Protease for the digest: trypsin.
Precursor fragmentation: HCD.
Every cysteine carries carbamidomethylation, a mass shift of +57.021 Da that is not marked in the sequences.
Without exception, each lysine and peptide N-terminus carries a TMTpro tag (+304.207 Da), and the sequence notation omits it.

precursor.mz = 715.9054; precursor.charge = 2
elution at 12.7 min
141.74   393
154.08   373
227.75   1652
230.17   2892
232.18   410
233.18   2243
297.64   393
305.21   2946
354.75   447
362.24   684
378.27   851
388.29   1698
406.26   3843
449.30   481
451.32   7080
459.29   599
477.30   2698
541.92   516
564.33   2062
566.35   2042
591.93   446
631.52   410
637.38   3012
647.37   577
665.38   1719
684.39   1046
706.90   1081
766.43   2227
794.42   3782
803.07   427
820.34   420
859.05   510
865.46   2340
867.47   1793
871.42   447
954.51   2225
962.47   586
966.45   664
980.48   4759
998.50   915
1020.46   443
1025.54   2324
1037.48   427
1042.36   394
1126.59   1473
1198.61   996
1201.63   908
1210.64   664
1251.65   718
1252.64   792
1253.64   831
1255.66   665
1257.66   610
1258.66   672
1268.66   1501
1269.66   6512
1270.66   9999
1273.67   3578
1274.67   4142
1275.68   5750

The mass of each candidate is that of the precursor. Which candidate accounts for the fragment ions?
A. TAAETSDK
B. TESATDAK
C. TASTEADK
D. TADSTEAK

Option C.

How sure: 99%
Peak identities: 305.21 -> intact tag | 378.27 -> a1 | 406.26 -> b1 | 449.30 -> a2 | 451.32 -> y1 | 459.29 -> b2-18 | 477.30 -> b2 | 564.33 -> b3 | 566.35 -> y2 | 637.38 -> y3 | 647.37 -> b4-18 | 665.38 -> b4 | 706.90 -> p-18(2+) | 766.43 -> y4 | 794.42 -> b5 | 865.46 -> b6 | 867.47 -> y5 | 954.51 -> y6 | 962.47 -> b7-18 | 980.48 -> b7 | 1025.54 -> y7